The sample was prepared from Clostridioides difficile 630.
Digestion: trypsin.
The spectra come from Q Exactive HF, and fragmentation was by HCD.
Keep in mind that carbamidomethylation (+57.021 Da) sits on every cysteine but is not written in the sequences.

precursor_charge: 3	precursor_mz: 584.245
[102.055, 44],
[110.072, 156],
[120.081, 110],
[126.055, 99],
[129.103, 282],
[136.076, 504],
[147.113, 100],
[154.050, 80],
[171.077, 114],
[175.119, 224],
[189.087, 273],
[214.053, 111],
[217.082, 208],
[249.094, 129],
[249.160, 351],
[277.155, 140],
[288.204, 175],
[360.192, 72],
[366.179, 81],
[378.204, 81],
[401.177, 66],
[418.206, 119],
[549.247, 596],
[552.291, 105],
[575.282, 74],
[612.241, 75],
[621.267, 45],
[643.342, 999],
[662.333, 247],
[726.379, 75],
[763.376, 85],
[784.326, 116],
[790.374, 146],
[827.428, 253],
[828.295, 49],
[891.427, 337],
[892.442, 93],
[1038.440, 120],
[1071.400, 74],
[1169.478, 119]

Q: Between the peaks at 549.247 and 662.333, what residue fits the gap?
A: Gap: 113.086 | Match: leucine or isoleucine (L/I) | Residue mass: 113.084

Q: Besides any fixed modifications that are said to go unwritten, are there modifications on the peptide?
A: No modification to report.

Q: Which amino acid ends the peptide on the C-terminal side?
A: R = arginine.

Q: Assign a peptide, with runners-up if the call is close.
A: SEVEHMDCTIMNER
Probability correct: 99%

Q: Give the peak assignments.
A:
mz,ion
102.055,imm E
110.072,imm H
175.119,y1+
189.087,a2+
217.082,b2+
366.179,internal VEH
401.177,y3-NH3+
418.206,y3+
549.247,y4+
662.333,y5+
763.376,y6+
1038.440,y8+
1071.400,b9-H2O+
1169.478,y9+

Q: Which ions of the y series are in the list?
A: y1, y3, y4, y5, y6, y8 and y9.

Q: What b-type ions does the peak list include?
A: b2.